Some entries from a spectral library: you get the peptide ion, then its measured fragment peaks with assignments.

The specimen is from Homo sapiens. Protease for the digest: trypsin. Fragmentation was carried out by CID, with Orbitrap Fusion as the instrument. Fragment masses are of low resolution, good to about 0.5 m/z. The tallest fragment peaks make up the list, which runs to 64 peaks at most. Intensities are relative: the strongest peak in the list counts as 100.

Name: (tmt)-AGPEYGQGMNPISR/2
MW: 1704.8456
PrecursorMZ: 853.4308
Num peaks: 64
273.3 13 a1
301.2 26 b1
358.2 22 b2
455.3 17 b3
461.3 6
472.3 31 y4
495.4 21
556.3 20 a4
569.2 12 y5-NH3
584.3 74 b4
585.2 6 b4 M+1
586.3 16 y5
608.8 6
666.3 13
674.5 8 y12++
700.1 8 y6-NH3
717.3 9 y6
719.3 23 a5
747.4 46 b5
749.4 22
770.6 9
774.3 30 y7
775.4 7 y7 M+1
800.0 11
804.5 29 b6
812.9 6
821.4 17
823.2 7
826.8 8
831.9 24
835.7 13
838.1 8
844.5 62 parent-H2O++
885.3 6 y8-NH3
902.3 10 y8
904.2 8
932.2 32 b7
959.4 71 y9
989.2 25 b8
1092.3 10
1120.4 40 b9
1122.3 94 y10
1123.5 19 y10 M+1
1137.2 8
1234.3 100 b10
1235.4 35 b10 M+1
1348.5 48 y12
1349.5 15 y12 M+1
1405.5 98 y13
1406.5 34 y13 M+1
1444.7 14 b12
1476.7 33
1477.7 10
1513.8 9 b13-H2O
1530.7 8
1531.8 21 b13
1532.7 7 b13 M+1
1533.7 11
1547.7 31
1548.8 57
1549.7 40
1550.8 53
1551.8 58
1552.8 12
Estimated confidence: 99%

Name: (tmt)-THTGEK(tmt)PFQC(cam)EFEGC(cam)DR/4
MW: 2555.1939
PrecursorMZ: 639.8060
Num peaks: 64
230.3 2
371.8 4
376.4 2
443.9 3
447.1 3
453.1 6
458.8 3
468.3 3 b2
486.4 3
489.8 7
495.9 21 b9+++
501.6 2
504.1 2
507.2 17 y4
508.2 4 y4 M+1
518.9 3
534.4 2
537.1 4
539.8 6
543.5 7
548.0 4
549.3 15 b10+++
557.1 45 b6++
562.0 11
575.3 2
577.0 2
583.1 7
586.4 15
591.0 3
592.3 48 b11+++ or y9-NH3++
601.2 3
604.7 4
606.7 2
608.1 100 b4-H2O
609.4 5
613.6 9
618.8 29
622.2 3
624.7 13
625.9 7
628.1 2
629.2 7
631.4 25
665.1 2
674.8 2
678.9 16 b8++
684.2 24 b13+++
697.3 5
703.2 2
714.0 3
722.5 4
723.3 6
734.1 3
742.7 6
743.5 9
783.1 16 y6
784.4 9
794.9 4
887.6 10 b11++
912.2 5 y7
1072.1 4
1073.0 2
1121.3 3
1124.3 3
Estimated confidence: 99%

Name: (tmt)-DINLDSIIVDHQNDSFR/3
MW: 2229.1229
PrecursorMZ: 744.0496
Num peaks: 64
230.2 8
301.3 8
376.3 14
409.3 11 y3
414.3 7
444.6 6
452.5 10 y7++
478.3 13
501.5 22
543.4 17
572.2 5 b3
604.4 41
616.6 6
638.3 8 y5
667.9 11
671.3 20
712.1 7
716.2 14 y12++
717.8 6
723.1 84
725.0 14
726.8 11
728.5 36
730.0 6
732.2 7
733.3 11 b11++
766.3 8 y6
781.5 13
784.4 14
797.1 5 b12++
800.7 32 b5
815.0 28
817.4 8
836.7 12
845.5 26
869.2 8
870.2 6
871.3 7
878.8 9
887.3 9 y15++ or b6
888.5 12
898.3 9
900.9 9
903.2 15
909.8 27
911.8 23 b14++
928.8 7
937.9 11
955.4 11 b15++
957.6 6
966.4 30
1000.3 12
1001.7 34
1018.2 10
1019.3 11
1028.6 9 b16++
1029.4 9
1030.4 17
1037.2 31
1037.9 39
1039.0 100
1117.2 7
1118.1 5
1231.4 16
Estimated confidence: 99%